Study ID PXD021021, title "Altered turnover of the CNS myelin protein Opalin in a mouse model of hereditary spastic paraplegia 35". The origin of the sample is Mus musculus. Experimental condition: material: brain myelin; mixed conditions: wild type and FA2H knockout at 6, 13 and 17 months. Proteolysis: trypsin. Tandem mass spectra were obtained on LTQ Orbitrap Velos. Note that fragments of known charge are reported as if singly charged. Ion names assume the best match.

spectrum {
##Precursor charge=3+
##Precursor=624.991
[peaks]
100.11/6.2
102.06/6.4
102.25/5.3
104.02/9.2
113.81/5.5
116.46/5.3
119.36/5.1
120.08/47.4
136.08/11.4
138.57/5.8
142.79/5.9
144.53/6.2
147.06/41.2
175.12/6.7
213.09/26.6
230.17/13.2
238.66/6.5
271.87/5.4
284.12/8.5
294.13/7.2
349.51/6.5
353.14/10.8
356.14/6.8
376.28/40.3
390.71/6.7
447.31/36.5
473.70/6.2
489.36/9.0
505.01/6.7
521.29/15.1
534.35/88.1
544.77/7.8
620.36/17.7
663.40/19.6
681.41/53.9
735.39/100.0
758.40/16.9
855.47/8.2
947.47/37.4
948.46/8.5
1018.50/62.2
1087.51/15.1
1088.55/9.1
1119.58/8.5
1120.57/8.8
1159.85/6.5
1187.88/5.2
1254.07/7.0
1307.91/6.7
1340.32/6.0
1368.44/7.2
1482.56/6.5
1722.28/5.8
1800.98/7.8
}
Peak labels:
ion	m/z
b4	735.39
y3	534.35
b7	1018.50
y4	681.41
Imm-F	120.08
y1	376.28
b6	947.47
y2	447.31
int. DP	213.09
y4-H2O	663.40
b3	620.36
b2	521.29
intact tag	230.17
Imm-Y	136.08
y8-H2O	1120.57
int. PDA	284.12
y5	855.47
Top candidate: [TMT6plex]-YQVDPDAC[Propionamide]FSAK[TMT6plex] - very high
PTMs: a TMT 6/10/11-plex tag on the N-terminus, propionamide on C8 and a TMT 6/10/11-plex tag on K12 | Calculated monoisotopic mass: 1871.9493 Da | Bonds covered: 9 of 11 | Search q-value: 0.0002 | Measured neutral mass: 1871.951 Da | Stretches of unproven order: Y1-Q2, P5-D6